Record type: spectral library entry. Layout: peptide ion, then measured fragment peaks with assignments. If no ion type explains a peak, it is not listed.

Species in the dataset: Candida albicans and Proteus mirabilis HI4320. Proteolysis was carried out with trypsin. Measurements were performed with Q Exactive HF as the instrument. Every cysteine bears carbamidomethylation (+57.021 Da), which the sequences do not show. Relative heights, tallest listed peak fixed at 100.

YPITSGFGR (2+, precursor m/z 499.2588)
120.081 52 imm(F)
136.076 68 imm(Y)
158.093 12 y1-NH3
175.119 26 y1
233.129 18 a2
261.123 15 b2
436.231 8 y4
523.263 26 y5
624.310 100 y6
737.396 51 y7
834.449 11 y8
Certainty: 99%

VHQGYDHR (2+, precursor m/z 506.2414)
175.118 35 y1
209.140 14 a2
237.134 50 b2
266.125 9 int(HQ)
294.168 11 y2-H2O
312.177 100 y2
365.194 7 b3
647.286 14 y5
757.335 9 y6-H2O
775.335 16 y6
Certainty: 99%

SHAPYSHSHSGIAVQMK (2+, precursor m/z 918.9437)
129.102 13 y1-H2O
130.087 6 y1-NH3
136.076 4 imm(Y)
147.113 11 y1
171.113 3 int(GI)
197.102 9 a2
207.087 6 b2-H2O
209.104 4 int(HA)
225.098 100 b2
228.134 5 int(VQ)
278.124 12 b3-H2O
278.154 13 y2
296.135 65 b3
299.171 3 int(AVQ)
388.200 13 y3-H2O
389.184 16 y3-NH3
406.213 9 y3
505.281 6 y4
572.247 4 int(PYSHS)
576.321 9 y5
709.308 4 int(PYSHSH)
746.420 5 y7
752.345 3 a7
762.332 3 b7-H2O
780.349 4 b7
833.452 6 y8
867.376 3 b8
970.508 6 y9
1057.547 5 y10
1261.577 3 b12
1264.596 6 y12-NH3
1281.648 3 y12
1332.604 4 b13
1541.760 9 y14
Certainty: 99%